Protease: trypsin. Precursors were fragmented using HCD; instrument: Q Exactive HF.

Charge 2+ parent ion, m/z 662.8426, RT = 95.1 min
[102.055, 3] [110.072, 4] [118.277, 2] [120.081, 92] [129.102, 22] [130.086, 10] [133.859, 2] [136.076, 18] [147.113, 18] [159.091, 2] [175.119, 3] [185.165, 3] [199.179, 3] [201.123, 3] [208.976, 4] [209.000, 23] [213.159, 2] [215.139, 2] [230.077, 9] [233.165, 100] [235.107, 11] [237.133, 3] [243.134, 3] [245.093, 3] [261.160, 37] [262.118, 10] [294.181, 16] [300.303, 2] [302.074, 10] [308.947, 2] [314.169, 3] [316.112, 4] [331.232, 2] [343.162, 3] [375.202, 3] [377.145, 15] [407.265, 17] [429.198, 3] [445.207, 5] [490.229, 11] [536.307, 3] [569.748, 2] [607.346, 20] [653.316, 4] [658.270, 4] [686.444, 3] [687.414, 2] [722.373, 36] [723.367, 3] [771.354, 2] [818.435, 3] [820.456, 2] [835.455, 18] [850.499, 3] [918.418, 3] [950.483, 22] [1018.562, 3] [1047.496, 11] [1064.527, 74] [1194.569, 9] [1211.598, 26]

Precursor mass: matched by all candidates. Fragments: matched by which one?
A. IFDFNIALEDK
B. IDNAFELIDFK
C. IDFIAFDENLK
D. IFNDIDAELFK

Answer: D

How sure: very high
Peak annotations:
imm. E	102.055
imm. F	120.081
y_1-H2O	129.102
y_1-NH3	130.086
y_1	147.113
int(EL-CO)	215.139
int(ND)	230.077
a_2	233.165
int(EL)	243.134
b_2	261.160
int(FN)	262.118
y_2	294.181
int(AEL)	314.169
int(DAE)	316.112
int(NDI)	343.162
b_3	375.202
int(FND)	377.145
y_3	407.265
int(IDAE)	429.198
b_4	490.229
y_4	536.307
y_5	607.346
y_6	722.373
y_7-NH3	818.435
y_7	835.455
b_8	918.418
y_8	950.483
y_9-NH3	1047.496
y_9	1064.527
y_10-NH3	1194.569
y_10	1211.598